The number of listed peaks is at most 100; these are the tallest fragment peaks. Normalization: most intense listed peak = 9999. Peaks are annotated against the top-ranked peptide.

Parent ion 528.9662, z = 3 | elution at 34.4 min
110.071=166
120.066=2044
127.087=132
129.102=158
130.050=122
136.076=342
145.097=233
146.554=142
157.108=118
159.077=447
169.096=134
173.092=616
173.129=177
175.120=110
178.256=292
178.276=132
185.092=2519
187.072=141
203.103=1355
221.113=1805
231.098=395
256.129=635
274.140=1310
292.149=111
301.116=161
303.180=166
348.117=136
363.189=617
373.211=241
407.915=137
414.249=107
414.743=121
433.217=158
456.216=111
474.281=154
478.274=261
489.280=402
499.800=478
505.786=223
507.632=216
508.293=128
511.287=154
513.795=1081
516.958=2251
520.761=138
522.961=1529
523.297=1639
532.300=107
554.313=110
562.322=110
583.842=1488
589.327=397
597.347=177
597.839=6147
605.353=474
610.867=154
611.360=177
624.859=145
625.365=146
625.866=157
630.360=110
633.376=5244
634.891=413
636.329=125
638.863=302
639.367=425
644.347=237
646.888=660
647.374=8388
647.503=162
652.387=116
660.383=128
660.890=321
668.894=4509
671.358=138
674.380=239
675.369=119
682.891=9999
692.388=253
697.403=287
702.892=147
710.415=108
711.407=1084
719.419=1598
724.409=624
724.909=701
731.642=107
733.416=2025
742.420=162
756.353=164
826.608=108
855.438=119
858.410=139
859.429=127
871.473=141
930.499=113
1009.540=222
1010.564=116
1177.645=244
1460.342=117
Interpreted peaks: 682.891 [b13++] | 647.374 [b12++] | 597.839 [b11++] | 120.066 [y1+] | 733.416 [b14++] | 221.113 [y2+] | 523.297 [precursor-H2O+++ 13C] | 522.961 [precursor-H2O+++] | 203.103 [y2-H2O+] | 274.140 [y3-H2O+] | 513.795 [b9++] | 724.909 [b14-NH3++] | 724.409 [b14-H2O++] | 173.092 [AT internal] | 639.367 [b12-NH3++ 13C] | 589.327 [b11-NH3++] | 638.863 [b12-NH3++] | 478.274 [b8++] | 1177.645 [b11-NH3+] | 373.211 [y4-H2O+] | 674.380 [b13-NH3++] | 145.097 [AT-CO internal] | 169.096 [AP internal] | 292.149 [y3+] | 562.322 [b10++] | 414.249 [b7++]
Proposed peptide: RVSVQRTQAPAVATT (0.99)
PTMs: none
Monoisotopic mass: 1583.8744 Da
Matched intensity: 57%
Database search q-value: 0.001
Protein match: Small ribosomal subunit protein uS5 (RPS2, P15880)
Organism: Homo sapiens
Observed mass: 1583.877 Da

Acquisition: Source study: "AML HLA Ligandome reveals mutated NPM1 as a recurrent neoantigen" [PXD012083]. Taxon: Homo sapiens. Sample details: clinical group: acute myeloid leukemia; extract: HLA-bound peptides (immunoprecipitation). Measurement was carried out with no protease digestion. Spectra were acquired by HCD fragmentation.